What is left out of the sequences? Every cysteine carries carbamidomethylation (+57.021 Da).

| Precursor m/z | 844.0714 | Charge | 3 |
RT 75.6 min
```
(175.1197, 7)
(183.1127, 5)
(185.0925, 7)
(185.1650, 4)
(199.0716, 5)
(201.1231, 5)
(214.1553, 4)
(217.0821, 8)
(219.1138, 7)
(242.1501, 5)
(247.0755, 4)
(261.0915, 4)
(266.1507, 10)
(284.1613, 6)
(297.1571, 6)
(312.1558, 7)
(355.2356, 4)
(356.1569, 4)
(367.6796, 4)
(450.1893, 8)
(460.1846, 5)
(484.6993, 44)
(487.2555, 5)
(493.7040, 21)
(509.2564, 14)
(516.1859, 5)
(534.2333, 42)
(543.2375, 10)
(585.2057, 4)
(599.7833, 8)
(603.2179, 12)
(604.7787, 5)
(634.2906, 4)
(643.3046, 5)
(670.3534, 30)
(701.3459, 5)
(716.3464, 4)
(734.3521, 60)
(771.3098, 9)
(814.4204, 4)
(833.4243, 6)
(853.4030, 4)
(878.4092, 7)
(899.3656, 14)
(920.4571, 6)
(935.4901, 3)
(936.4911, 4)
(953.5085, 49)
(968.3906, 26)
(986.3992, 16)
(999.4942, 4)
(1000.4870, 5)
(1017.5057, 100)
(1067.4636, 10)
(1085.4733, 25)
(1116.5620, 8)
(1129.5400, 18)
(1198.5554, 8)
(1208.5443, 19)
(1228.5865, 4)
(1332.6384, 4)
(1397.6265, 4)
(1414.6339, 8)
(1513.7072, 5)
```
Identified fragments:
185.0925  internal SP
199.0716  internal SE-H2O
201.1231  y2-NH3+
217.0821  internal SE
266.1507  internal VPS-H2O
284.1613  internal VPS
297.1571  internal PAQ
356.1569  b4+
367.6796  y7++
509.2564  y10++
516.1859  b5+
585.2057  b6-H2O+
603.2179  b6+
670.3534  y7-CH4SO+
716.3464  y7-H2O+
734.3521  y7+
771.3098  b8+
833.4243  y8+
899.3656  b9+
920.4571  y9+
953.5085  y10-CH4SO+
968.3906  b10-H2O+
986.3992  b10+
999.4942  y10-H2O+
1000.4870  y10-NH3+
1017.5057  y10+
1067.4636  b11-H2O+
1085.4733  b11+
1116.5620  y11+
1198.5554  b12+
1208.5443  y24-NH3++
1228.5865  y12-NH3+
1332.6384  y13+
1397.6265  b14-NH3+
1414.6339  b14+
1513.7072  b15+
Peptide: PGSNCSPAQSVLSEVPSVPTNGM[+15.9949]AK
Confidence: 98%
PTMs: oxidation on M23 | Elemental formula: C104H172N30O39S2 | Calculated monoisotopic mass: 2529.1839 Da | Mass error: +3.3 ppm | Bond coverage: 13 of 24 | Species: Homo sapiens | Residues whose order the peaks leave open: P1-N4, P7-A8, S13-E14, P19-K25

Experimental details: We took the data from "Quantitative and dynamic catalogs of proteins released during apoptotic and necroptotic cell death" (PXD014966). The sample is from Homo sapiens. Proteins were proteolysed with trypsin. Fragmentation technique: HCD.